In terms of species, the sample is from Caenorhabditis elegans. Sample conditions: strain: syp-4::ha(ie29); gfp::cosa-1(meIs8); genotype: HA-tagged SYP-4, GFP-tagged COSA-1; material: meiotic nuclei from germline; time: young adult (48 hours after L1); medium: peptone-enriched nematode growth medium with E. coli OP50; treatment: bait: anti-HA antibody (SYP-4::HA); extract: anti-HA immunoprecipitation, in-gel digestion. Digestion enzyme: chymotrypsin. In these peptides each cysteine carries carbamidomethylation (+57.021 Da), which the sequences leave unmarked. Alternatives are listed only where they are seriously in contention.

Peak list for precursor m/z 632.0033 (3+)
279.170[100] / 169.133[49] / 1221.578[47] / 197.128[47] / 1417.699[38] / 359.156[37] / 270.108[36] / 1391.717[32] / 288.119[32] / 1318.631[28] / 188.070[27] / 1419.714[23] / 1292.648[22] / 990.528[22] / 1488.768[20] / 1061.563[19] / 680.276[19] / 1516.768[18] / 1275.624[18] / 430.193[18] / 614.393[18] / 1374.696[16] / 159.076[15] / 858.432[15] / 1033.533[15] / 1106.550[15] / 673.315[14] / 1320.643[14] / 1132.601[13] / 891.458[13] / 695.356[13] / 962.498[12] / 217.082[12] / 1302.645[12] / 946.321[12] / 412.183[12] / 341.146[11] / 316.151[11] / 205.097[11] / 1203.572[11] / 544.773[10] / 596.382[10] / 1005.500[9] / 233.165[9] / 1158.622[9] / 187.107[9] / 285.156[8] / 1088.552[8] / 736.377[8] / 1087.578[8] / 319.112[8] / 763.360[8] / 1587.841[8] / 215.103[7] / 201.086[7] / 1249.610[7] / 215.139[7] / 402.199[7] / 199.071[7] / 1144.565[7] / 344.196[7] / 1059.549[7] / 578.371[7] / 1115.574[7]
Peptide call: no confident match
Measured neutral mass: 1892.988 Da